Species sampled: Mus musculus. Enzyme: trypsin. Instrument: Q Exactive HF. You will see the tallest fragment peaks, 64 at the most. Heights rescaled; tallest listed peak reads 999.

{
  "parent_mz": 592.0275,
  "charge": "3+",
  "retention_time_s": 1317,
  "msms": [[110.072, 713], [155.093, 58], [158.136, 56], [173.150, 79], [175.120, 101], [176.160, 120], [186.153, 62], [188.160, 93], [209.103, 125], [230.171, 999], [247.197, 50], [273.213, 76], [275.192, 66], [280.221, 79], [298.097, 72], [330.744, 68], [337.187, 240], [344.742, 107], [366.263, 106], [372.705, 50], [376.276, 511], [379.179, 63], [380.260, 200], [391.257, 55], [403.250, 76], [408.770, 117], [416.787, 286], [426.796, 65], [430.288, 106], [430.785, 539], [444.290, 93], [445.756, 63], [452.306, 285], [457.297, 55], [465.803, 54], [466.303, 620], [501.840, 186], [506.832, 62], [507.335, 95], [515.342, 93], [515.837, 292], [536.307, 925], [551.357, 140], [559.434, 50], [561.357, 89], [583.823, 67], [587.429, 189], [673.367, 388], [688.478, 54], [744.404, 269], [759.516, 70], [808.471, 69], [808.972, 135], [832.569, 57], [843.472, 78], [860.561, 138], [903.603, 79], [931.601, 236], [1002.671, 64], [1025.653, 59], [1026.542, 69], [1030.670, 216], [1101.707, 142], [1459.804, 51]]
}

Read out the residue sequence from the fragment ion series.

For the precursor at m/z 592.0275 in charge state 3+, the neutral mass is 1773.061 Da.

y series | from C-terminus | start H2O + H+ (19.018):
y1 376.276: +357.258 = K(+229.16)
y2 536.307: +160.031 = C(+57.02)
y3 673.367: +137.060 = H
y4 744.404: +71.037 = A
y5 843.472: +99.068 = V
Subtracting the last y ion from MH+: 930.60 = a gap, not read here

With a proton (1.007) as the starting point, the b ladder from the N-terminus reads:
b1 587.429: +586.422 = K(+229.16) with the terminal +229.16
b2 688.478: +101.049 = T
b3 759.516: +71.038 = A
b4 860.561: +101.045 = T
b5 931.601: +71.040 = A
b6 1030.670: +99.069 = V
b7 1101.707: +71.037 = A
Gap from the last b ion to MH+ - H2O: 654.35 = a gap, not read here

Peptide matched to the spectrum: (+229.16)-K(+229.16)TATAVAHC(+57.02)K(+229.16), computed mass 1773.054 Da.

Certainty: secure, 99%
Ions assigned:
- 376.276: y1
- 536.307: y2
- 673.367: y3
- 337.187: y3^2
- 744.404: y4
- 372.705: y4^2
- 843.472: y5
- 587.429: b1
- 688.478: b2
- 344.742: b2^2
- 759.516: b3
- 380.260: b3^2
- 860.561: b4
- 430.785: b4^2
- 931.601: b5
- 466.303: b5^2
- 1030.670: b6
- 515.837: b6^2
- 1101.707: b7
- 551.357: b7^2
- 457.297: b5-H2O^2
- 506.832: b6-H2O^2
- 559.434: a1
- 832.569: a4
- 903.603: a5
- 1002.671: a6
- 209.103: int AH
- 298.097: int HC(+57.02)
- 110.072: imm. H
- 230.171: cleaved tag